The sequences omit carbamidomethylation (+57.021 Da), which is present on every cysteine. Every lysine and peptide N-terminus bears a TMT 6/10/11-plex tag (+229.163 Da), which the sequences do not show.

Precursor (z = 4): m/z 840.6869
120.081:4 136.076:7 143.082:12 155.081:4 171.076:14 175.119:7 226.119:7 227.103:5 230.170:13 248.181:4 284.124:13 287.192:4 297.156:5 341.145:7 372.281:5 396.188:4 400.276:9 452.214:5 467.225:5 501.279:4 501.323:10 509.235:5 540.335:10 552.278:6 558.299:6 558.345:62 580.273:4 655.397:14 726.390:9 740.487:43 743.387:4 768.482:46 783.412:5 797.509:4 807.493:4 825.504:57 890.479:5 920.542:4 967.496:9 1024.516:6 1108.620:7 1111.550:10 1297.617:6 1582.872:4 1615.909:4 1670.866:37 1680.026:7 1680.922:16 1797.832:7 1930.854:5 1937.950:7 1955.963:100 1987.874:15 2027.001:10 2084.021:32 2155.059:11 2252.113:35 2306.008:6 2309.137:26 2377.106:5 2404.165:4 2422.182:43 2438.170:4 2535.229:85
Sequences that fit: none found

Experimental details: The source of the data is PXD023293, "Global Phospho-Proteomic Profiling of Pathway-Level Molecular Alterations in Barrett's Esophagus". The sample material stems from Homo sapiens. Experimental condition: material: esophageal biopsy; multiplexed: Barrett's esophagus, paired adjacent normal and non-Barrett's control biopsies. Digest: trypsin. Measurements were performed with Q Exactive HF-X as the instrument. Fragment peaks have been charge-reduced to 1+ wherever their charge could be determined.